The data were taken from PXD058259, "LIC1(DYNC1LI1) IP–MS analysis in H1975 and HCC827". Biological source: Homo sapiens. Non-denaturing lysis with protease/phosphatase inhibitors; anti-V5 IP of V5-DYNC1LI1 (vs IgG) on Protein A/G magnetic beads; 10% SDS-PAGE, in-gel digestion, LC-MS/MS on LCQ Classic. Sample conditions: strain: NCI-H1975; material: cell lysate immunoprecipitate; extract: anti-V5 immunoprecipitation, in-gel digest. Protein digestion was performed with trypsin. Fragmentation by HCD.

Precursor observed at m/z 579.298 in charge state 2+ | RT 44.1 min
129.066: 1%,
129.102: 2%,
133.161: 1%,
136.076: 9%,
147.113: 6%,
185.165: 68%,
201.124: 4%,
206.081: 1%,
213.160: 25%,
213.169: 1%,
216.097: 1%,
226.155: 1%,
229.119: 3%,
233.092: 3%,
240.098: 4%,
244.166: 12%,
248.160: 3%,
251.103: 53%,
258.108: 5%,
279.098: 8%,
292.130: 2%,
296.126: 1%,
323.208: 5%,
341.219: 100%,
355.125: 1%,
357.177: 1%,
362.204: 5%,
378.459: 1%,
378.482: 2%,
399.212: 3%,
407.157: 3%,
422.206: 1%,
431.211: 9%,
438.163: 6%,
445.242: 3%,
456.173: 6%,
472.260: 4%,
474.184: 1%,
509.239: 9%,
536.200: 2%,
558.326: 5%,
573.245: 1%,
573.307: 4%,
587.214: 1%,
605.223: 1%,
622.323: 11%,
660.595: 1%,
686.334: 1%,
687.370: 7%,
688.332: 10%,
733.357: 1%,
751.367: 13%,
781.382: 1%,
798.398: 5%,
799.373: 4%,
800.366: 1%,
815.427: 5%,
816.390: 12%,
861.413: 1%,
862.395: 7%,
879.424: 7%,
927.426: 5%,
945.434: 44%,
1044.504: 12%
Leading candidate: IVEQDTMPPK [0.99]
Modified residues: none; Elemental formula: C50H84N12O17S; Theoretical neutral mass: 1156.5798 Da; Intensity explained: 62%; Cleavages seen: 9 of 9; Observed mass: 1156.581 Da; Order taken from the database: none
Peak assignments: 129.10 y1-H2O | 147.11 y1 | 185.17 a2 | 201.12 internal VE-CO | 213.16 b2 | 226.16 y2-H2O | 229.12 internal VE | 240.10 internal EQ-H2O | 244.17 y2 | 258.11 internal EQ | 323.21 y3-H2O | 341.22 y3 | 357.18 internal VEQ | 472.26 y4 | 474.18 internal EQDT | 573.31 y5 | 686.33 b6 | 688.33 y6 | 799.37 b7-H2O | 816.39 y7 | 927.43 y8-H2O | 945.43 y8 | 1044.50 y9